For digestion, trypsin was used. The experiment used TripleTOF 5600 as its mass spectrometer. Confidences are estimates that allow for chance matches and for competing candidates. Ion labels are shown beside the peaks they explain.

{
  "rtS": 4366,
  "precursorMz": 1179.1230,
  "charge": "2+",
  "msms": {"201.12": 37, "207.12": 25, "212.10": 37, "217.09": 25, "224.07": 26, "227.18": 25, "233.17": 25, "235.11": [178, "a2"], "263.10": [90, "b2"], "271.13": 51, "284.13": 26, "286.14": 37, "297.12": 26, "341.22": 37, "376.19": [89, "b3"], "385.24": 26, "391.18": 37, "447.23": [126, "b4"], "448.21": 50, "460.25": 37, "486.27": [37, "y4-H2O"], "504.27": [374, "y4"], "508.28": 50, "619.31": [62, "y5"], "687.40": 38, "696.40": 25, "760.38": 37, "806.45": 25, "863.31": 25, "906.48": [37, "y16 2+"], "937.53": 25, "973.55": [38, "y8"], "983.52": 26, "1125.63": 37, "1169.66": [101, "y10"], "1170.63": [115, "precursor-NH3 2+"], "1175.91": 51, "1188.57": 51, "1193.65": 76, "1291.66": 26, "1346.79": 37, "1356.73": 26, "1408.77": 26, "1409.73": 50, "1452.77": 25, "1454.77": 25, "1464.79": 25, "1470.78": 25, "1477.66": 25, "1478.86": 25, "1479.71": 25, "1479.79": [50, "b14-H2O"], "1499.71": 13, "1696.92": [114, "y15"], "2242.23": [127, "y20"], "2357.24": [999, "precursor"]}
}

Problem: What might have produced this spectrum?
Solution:
  DFLAVDLSGNRPVIQLDTIDR: 99%

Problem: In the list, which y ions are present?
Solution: y4, y5, y8, y10, y15, y16 and y20.

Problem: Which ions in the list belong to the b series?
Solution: b2, b3 and b4.

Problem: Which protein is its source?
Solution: Collagen alpha-2(VI) chain (A0A8K9Y5T1), residues 206 to 226; it is shared, with other genes numbering 6.

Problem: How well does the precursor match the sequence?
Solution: Taking 1179.1266 as the calculated m/z, the error equals -3.1 ppm.